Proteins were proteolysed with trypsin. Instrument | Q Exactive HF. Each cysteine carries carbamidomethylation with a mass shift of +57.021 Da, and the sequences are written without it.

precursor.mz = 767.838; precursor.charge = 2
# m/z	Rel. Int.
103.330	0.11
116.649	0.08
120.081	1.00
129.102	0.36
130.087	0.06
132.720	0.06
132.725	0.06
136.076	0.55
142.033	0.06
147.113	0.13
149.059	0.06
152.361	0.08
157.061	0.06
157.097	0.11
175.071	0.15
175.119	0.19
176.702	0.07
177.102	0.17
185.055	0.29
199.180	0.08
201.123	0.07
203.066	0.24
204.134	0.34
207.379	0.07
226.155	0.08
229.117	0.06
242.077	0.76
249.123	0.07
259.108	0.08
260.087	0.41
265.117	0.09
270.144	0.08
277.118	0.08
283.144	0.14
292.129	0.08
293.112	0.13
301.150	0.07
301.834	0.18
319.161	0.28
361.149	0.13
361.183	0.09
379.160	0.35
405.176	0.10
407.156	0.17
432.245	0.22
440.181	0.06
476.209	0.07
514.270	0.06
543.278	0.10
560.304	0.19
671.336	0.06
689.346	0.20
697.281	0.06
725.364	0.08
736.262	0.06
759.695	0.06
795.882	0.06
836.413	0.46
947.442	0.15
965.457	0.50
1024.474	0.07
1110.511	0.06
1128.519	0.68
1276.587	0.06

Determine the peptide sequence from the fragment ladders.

The precursor at m/z 767.838 with charge 2+ has a neutral mass of 1533.661 Da.

y fragments, read from the C-terminus, starting with one water and one proton (19.018):
y1 147.113: +128.095 = K
y2 204.134: +57.021 = G
y3 319.161: +115.027 = D
y4 432.245: +113.084 = L/I
y5 560.304: +128.059 = Q
y6 689.346: +129.042 = E
y7 836.413: +147.067 = F
y8 965.457: +129.044 = E
y9 1128.519: +163.062 = Y
How far from the last y ion to MH+? 406.15 = a gap (residues unknown)

From a start of one proton (1.007), the b ions read from the N-terminal end:
b2 203.066: +202.059 = a gap, perhaps A + M, or D + S
b3 260.087: +57.021 = G
b4 407.156: +147.069 = F

The steps fix (202.059 Da)GFYEFEQLDGK, where a mass stands for residues that they leave open. L is written for L/I.

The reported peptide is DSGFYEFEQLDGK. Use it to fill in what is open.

202.059: DS, 202.059 by calculation
Total: 1533.662 Da calculated, 1533.661 Da from the precursor.

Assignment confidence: 99%
What each peak is:
* 120.081 = F immonium
* 129.102 = y1-H2O
* 130.087 = y1-NH3
* 136.076 = Y immonium
* 147.113 = y1
* 175.071 = a2
* 185.055 = b2-H2O
* 201.123 = internal LD-CO
* 203.066 = b2
* 204.134 = y2
* 229.117 = internal LD
* 242.077 = b3-H2O
* 249.123 = internal EF-CO
* 259.108 = internal EF-H2O
* 260.087 = b3
* 265.117 = internal YE-CO
* 277.118 = internal EF
* 292.129 = internal SGF
* 293.112 = internal YE
* 301.150 = y3-H2O
* 319.161 = y3
* 379.160 = a4
* 405.176 = internal FEQ
* 407.156 = b4
* 432.245 = y4
* 440.181 = internal FYE
* 543.278 = y5-NH3
* 560.304 = y5
* 671.336 = y6-H2O
* 689.346 = y6
* 836.413 = y7
* 947.442 = y8-H2O
* 965.457 = y8
* 1110.511 = y9-H2O
* 1128.519 = y9